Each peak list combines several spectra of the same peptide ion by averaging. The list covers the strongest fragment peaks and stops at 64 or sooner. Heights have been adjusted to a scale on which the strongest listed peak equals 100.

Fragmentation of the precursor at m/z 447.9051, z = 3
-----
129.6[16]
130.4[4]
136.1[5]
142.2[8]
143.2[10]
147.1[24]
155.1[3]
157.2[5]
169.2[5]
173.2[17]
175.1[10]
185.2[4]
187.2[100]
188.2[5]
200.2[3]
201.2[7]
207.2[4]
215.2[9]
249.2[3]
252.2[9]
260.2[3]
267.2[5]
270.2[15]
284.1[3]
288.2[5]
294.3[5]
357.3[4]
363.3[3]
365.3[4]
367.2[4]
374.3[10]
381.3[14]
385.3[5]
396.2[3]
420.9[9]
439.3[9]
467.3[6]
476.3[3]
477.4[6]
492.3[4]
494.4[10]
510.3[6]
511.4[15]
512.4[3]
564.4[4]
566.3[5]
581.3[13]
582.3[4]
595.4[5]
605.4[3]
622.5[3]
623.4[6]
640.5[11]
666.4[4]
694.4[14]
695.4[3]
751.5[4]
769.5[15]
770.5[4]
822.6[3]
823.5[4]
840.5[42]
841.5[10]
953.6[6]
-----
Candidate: TLSSIAEEHNIK, probability 99%
Modifications: none | Elemental formula: C57H96N16O21 | Monoisotopic mass: 1340.6936 Da | Matched intensity: 54%
What each peak is:
-----
129.6[16] = ?
130.4[4] = ?
136.1[5] = ?
142.2[8] = ?
143.2[10] = ?
147.1[24] = y_1+
155.1[3] = ?
157.2[5] = ?
169.2[5] = ?
173.2[17] = ?
175.1[10] = ?
185.2[4] = ?
187.2[100] = a_2+
188.2[5] = ?
200.2[3] = ?
201.2[7] = ?
207.2[4] = ?
215.2[9] = b_2+
249.2[3] = ?
252.2[9] = ?
260.2[3] = y_2+
267.2[5] = ?
270.2[15] = ?
284.1[3] = ?
288.2[5] = ?
294.3[5] = ?
357.3[4] = y_3-NH3+
363.3[3] = ?
365.3[4] = ?
367.2[4] = ?
374.3[10] = y_3+
381.3[14] = ?
385.3[5] = y_6++
396.2[3] = ?
420.9[9] = y_7++
439.3[9] = ?
467.3[6] = ?
476.3[3] = ?
477.4[6] = y_8++
492.3[4] = ?
494.4[10] = y_4-NH3+
510.3[6] = ?
511.4[15] = y_4+
512.4[3] = y_4+ isotope
564.4[4] = y_10++
566.3[5] = ?
581.3[13] = ?
582.3[4] = ?
595.4[5] = ?
605.4[3] = ?
622.5[3] = y_5-H2O+
623.4[6] = y_5-NH3+
640.5[11] = y_5+
666.4[4] = ?
694.4[14] = ?
695.4[3] = ?
751.5[4] = y_6-H2O+
769.5[15] = y_6+
770.5[4] = y_6+ isotope
822.6[3] = ?
823.5[4] = y_7-NH3+
840.5[42] = y_7+
841.5[10] = y_7+ isotope
953.6[6] = y_8+
-----

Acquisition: The sample was obtained from Zea mays. Fragmentation method: HCD. Fragments were measured at unit resolution, so match them within 0.5 m/z.